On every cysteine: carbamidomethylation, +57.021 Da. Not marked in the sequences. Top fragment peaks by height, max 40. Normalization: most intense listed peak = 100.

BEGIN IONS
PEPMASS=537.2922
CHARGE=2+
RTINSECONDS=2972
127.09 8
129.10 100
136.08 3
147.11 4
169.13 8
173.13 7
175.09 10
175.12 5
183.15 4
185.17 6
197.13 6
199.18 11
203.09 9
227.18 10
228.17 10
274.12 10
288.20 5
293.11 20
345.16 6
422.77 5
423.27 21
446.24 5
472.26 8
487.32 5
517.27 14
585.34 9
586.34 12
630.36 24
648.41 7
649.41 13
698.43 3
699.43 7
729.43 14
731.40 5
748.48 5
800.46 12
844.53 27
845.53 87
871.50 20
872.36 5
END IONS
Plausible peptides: {"AMAAVLAAAER": 0.99}
Modified residues: none
Mass error: -0.1 ppm
Explained intensity: 23%
Peak assignments: 175.09 a2, 175.12 y1, 203.09 b2, 274.12 b3, 345.16 b4, 446.24 y4, 517.27 y5, 630.36 y6, 729.43 y7, 800.46 y8, 871.50 y9

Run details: Taxon: Moorella thermoacetica ATCC 39073. Sample conditions: strain: ATCC 39073. The protein sample was treated with trypsin for digestion. For these measurements the instrument was Orbitrap Fusion Lumos and fragmentation was done by HCD.